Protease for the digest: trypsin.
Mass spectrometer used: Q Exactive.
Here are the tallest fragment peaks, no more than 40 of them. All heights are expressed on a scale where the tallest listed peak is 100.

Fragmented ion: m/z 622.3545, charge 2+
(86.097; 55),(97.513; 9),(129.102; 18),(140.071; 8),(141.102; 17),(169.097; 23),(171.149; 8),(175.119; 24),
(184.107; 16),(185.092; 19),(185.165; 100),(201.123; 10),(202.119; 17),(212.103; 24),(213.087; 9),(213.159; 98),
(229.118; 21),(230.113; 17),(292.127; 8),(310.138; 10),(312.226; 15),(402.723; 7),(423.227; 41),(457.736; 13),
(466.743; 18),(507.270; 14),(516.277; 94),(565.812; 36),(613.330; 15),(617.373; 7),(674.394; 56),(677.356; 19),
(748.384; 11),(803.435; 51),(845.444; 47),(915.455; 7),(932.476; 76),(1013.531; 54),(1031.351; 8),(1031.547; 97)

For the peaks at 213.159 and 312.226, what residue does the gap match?
A gap of 99.067 fits valine (V), residue mass 99.068.

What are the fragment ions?
y1 +R	175.119
y5	617.373
y6 +G	674.394
y7 +E	803.435
y8 +E	932.476
y8(2+)	466.743
y9 +V	1031.547
y9(2+)	516.277
y10(2+) +V	565.812
b2 +IV	213.159
b3 +V	312.226
y8-17	915.455
y8-18(2+)	457.736
y9-18	1013.531
y9-18(2+)	507.270
a2	185.165
internal VE-28	201.123
internal VE	229.118
immonium L/I	86.097

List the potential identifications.
IVVEEGSKNIR
Certainty: 99%

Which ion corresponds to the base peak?
Peak at m/z 185.165, assigned a2: the first 2 residues (IV), charge 1+, minus CO.

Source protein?
Pyruvate dehydrogenase protein X component, mitochondrial (PDHX, O00330, Homo sapiens), residues 113 to 123.

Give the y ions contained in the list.
y1, y5, y6, y7, y8, y9 and y10.